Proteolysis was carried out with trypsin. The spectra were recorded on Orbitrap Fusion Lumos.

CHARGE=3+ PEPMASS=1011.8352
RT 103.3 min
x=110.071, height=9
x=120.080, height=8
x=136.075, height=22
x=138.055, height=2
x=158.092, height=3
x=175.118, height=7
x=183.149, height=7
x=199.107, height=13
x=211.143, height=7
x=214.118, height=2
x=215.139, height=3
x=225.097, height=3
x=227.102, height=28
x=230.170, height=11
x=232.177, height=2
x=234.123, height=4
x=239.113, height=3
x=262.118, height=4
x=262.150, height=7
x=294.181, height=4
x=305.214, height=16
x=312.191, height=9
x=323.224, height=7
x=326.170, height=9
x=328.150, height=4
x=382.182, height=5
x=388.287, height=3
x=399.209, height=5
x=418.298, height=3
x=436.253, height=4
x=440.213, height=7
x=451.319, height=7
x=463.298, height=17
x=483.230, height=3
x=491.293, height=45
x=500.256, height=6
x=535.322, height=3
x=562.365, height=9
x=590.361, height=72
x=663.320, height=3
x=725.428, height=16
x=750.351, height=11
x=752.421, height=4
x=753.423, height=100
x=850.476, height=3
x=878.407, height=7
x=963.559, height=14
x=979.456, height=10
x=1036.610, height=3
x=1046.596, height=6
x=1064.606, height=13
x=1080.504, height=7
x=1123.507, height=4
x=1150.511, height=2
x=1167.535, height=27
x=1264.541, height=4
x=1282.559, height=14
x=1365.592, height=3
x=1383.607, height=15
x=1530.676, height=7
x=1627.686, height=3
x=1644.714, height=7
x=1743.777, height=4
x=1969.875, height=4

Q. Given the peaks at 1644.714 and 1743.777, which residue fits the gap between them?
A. Gap of 99.063 observed, consistent with residue mass 99.068 for valine (V).

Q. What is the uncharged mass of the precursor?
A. Neutral mass: 3032.484 Da; formula: (m/z − 1.00728) × 3.

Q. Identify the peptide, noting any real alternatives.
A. (tmtpro)-WVYPLTPEVNFTDSTTQSYTHSR
Posterior probability: 99%

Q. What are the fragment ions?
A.
110.071 H immonium
120.080 F immonium
136.075 Y immonium
158.092 y1-NH3
175.118 y1
183.149 int PL-CO
199.107 int TP
211.143 int PL
214.118 int VN
215.139 int LT
225.097 int HS
227.102 int PE
234.123 int NF-CO
239.113 int TH
262.118 int NF
262.150 y2
294.181 int PLT-H2O
305.214 whole tag
312.191 int PLT
326.170 int PEV
328.150 int TPE
382.182 y3-NH3
399.209 y3
440.213 int PEVN
463.298 a1
483.230 y4-NH3
491.293 b1
500.256 y4
562.365 a2
590.361 b2
663.320 y5
725.428 a3
750.351 y6
753.423 b3
850.476 b4
878.407 y7
963.559 b5
979.456 y8
1036.610 a6
1046.596 b6-H2O
1064.606 b6
1080.504 y9
1150.511 y10-NH3
1167.535 y10
1264.541 y11-H2O
1282.559 y11
1365.592 y12-H2O
1383.607 y12
1530.676 y13
1627.686 y14-NH3
1644.714 y14
1743.777 y15
1969.875 y17

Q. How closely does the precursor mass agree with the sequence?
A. The calculated m/z equals 1011.8353; accordingly, the error equals -0.1 ppm.

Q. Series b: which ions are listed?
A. b1, b2, b3, b4, b5 and b6.